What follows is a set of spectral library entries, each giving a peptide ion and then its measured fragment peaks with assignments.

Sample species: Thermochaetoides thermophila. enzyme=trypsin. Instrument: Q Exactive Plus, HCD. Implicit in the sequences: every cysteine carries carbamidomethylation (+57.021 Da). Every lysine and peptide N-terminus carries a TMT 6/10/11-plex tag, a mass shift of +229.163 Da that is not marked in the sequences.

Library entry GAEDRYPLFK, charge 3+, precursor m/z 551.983
	136.075	17 <Y immonium>
	173.465	9
	230.170	32 <cleaved tag>
	359.212	9
	376.275	31 <y1>
	379.702	34 <b5²⁺>
	447.237	7
	487.271	21 <b3>
	523.343	34 <y2>
	526.825	27 <y6²⁺>
	539.338	11
	543.332	8
	560.395	7
	584.338	23 <y7²⁺>
	602.297	24 <b4>
	614.370	7
	631.433	9
	636.427	14 <y3>
	640.388	9
	648.842	18
	712.889	15
	729.434	11
	733.480	51 <y4>
	737.439	16
	739.897	8
	740.397	11
	741.370	25 <b5-NH3>
	741.901	7
	744.519	9
	748.407	35
	748.908	100
	750.412	84
	800.471	10
	896.543	14 <y5>
	901.519	10
	904.436	18 <b6-NH3>
	945.603	16
	947.610	18
	948.605	19
	1339.677	7
How sure: very high, 99%

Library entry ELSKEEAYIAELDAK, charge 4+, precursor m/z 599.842
	136.075	15 <Y immonium>
	173.092	2 <internal-EA-CO>
	173.465	5
	185.128	2 <internal-IA>
	201.086	6 <internal-EA>
	201.123	2 <internal-LS>
	225.123	2
	229.118	2 <internal-LD>
	230.169	5 <cleaved tag>
	376.275	22 <y1>
	392.228	2
	415.907	2
	446.308	2
	447.312	40 <y2>
	458.798	2 <b4²⁺>
	523.316	5 <b5²⁺>
	544.328	3 <y3-H2O>
	561.337	2
	562.338	56 <y3>
	587.838	17 <b6²⁺>
	609.358	4
	622.856	6
	623.357	61 <b7²⁺>
	675.423	17 <y4>
	690.891	16
	695.881	2 <b8-H2O²⁺>
	704.388	9
	704.888	100 <b8²⁺>
	747.435	4
	760.931	4
	761.430	40 <b9²⁺>
	786.456	4 <y5-H2O>
	796.448	3
	796.949	34 <b10²⁺>
	804.465	10 <y5>
	847.472	4
	860.970	2
	861.470	40 <b11²⁺>
	875.501	8 <y6>
	976.026	2
How sure: very high, 99%